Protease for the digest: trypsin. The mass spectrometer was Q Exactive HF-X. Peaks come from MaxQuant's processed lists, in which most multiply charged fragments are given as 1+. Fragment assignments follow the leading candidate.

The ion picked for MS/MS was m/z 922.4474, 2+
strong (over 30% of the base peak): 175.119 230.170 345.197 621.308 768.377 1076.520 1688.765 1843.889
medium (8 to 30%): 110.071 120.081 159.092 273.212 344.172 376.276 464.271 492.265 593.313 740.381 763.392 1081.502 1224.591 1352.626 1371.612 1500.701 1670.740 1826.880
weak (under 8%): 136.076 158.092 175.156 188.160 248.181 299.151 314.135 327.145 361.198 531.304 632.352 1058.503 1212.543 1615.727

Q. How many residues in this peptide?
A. Length: 13 residues.

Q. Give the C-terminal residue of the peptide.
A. R (arginine).

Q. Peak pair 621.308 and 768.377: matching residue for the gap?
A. Subtraction gives 147.069, which matches the residue mass of phenylalanine (F) (147.068).

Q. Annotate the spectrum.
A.
- y1, 175.119
- y2, 361.198
- y4, 531.304
- y5, 632.352
- y6, 763.392
- y9, 1076.520
- y11, 1352.626
- b1, 345.197
- b2, 492.265
- b3, 621.308
- b4, 768.377
- b7, 1081.502
- b8, 1212.543
- y1-NH3, 158.092
- y2-NH3, 344.172
- y9-H2O, 1058.503
- a2, 464.271
- a3, 593.313
- a4, 740.381
- precursor, 1843.889
- internal-PSE, 314.135
- imm F, 120.081
- imm W, 159.092
- intact tag, 230.170

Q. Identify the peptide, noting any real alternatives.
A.
* [TMT6plex]-DFEFPSEMTGIWR [99%]

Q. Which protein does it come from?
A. Chloride intracellular channel protein 6 (CLIC6, Q96NY7), residues 659 to 671.

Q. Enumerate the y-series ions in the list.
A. y1, y2, y4, y5, y6, y9 and y11.